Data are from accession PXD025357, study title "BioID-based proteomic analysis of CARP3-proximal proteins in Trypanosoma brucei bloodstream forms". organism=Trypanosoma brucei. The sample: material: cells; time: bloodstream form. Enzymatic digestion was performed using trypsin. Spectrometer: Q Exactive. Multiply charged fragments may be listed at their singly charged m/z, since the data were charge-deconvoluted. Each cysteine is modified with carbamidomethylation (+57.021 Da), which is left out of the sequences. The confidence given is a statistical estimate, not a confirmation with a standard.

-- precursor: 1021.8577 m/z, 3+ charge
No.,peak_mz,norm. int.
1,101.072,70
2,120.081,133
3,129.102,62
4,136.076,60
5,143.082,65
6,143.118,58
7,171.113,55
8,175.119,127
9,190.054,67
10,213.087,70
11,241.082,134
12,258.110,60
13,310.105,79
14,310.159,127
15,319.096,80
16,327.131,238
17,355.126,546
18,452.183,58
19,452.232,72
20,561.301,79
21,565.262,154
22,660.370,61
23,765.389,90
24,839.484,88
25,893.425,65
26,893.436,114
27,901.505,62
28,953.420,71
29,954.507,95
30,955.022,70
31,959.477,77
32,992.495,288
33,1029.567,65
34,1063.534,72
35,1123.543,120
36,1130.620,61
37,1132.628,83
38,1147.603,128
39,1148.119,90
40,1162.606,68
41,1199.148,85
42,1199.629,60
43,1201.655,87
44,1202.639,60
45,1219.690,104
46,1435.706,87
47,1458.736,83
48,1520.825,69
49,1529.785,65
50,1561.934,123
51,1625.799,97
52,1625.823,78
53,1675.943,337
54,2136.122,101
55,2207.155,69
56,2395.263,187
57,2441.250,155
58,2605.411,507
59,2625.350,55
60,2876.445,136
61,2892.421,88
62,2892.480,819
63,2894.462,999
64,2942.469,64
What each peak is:
  175.119 y1
  561.301 y4
  660.370 y5
  901.505 y7
  1029.567 y8
  1130.620 y9
  1201.655 y10
  1458.736 y12
  1529.785 y13
  765.389 y13^2
  171.113 b2
  1063.534 b8
  1162.606 b9
  2876.445 y23-NH3
  143.118 a2
  101.072 imm. Q
Best candidate: VAPK(bio)NAQQVMLQAQEATQQLVEKER (0.75); alternatively another sequence or form (0.25)
Precursor neutral mass: 3062.551 Da